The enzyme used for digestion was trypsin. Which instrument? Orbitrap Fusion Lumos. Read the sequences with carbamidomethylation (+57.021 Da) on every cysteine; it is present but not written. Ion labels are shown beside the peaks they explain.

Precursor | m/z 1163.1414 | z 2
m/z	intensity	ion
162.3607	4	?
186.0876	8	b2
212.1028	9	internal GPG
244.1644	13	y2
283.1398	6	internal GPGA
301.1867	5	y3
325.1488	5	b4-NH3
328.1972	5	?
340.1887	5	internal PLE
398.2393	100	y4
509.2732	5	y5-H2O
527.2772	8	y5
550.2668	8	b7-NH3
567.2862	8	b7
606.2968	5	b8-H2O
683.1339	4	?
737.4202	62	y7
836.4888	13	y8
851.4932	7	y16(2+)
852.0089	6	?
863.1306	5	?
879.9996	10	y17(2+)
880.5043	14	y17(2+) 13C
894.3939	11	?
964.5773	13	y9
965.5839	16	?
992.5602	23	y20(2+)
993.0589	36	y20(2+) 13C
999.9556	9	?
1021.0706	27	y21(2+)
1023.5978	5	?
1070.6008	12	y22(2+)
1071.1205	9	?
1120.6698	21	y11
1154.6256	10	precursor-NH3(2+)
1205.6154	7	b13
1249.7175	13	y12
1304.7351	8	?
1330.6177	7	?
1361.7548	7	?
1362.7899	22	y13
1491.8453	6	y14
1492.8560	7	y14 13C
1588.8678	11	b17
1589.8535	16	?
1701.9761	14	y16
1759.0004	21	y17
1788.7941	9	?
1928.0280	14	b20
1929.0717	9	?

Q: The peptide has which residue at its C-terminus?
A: K (lysine).

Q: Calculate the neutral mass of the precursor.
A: The calculation (m/z − 1.00728) × 2 returns 2324.268 Da.

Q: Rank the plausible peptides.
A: {"GQVGPGAGPLELEGVKVPLEPGPK": "99%"}

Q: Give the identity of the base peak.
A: The annotation at m/z 398.2393 is y4, which stands for the last 4 residues (PGPK), charge 1+.